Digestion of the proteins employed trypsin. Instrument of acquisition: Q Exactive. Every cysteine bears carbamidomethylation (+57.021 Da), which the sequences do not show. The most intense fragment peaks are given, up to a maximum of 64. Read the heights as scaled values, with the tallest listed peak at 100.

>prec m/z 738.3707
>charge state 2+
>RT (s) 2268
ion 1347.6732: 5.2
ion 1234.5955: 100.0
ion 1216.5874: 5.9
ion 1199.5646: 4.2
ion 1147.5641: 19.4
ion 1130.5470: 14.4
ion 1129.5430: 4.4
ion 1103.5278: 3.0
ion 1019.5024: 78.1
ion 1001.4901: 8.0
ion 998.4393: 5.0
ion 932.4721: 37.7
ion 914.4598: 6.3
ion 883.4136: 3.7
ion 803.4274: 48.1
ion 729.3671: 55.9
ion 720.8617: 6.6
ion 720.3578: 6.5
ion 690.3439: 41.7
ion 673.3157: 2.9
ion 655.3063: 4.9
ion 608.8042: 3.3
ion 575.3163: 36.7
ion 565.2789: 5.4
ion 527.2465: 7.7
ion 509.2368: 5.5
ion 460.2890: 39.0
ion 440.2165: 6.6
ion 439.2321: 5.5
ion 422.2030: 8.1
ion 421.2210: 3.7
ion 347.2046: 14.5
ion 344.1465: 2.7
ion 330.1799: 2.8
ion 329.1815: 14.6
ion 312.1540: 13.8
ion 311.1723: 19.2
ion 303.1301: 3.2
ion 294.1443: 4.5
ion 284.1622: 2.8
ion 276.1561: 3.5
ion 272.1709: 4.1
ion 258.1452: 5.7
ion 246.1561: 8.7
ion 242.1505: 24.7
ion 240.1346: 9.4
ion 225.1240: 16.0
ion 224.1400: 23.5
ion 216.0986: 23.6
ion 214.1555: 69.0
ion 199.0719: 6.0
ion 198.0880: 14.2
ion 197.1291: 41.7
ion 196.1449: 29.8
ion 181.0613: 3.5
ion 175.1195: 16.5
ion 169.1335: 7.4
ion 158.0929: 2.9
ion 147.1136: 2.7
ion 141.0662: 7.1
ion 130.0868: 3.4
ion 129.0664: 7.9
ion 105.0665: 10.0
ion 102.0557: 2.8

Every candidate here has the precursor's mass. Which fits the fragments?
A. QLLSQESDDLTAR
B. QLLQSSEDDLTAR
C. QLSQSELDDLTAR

Answer: C
Count of matched b and y ions: 10 for A, 10 for B and 16 for C.

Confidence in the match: 99%
Peak identities:
102.06  imm. E
158.09  y(1)-NH3
175.12  y(1)
198.09  internal SQ-H2O
214.16  a(2)
216.10  internal SQ
224.14  b(2)-H2O
225.12  b(2)-NH3
242.15  b(2)
246.16  y(2)
303.13  internal SQS
311.17  b(3)-H2O
312.15  b(3)-NH3
329.18  b(3)
330.18  y(3)-NH3
344.15  internal LDD
347.20  y(3)
439.23  b(4)-H2O
440.22  b(4)-NH3
460.29  y(4)
527.25  b(5)-NH3
565.28  y(10)-H2O 2+
575.32  y(5)
655.31  b(6)-H2O
673.32  b(6)
690.34  y(6)
729.37  p-H2O 2+
803.43  y(7)
883.41  b(8)-H2O
914.46  y(8)-H2O
932.47  y(8)
998.44  b(9)-H2O
1001.49  y(9)-H2O
1019.50  y(9)
1129.54  b(10)
1147.56  y(10)
1216.59  y(11)-H2O
1234.60  y(11)
1347.67  y(12)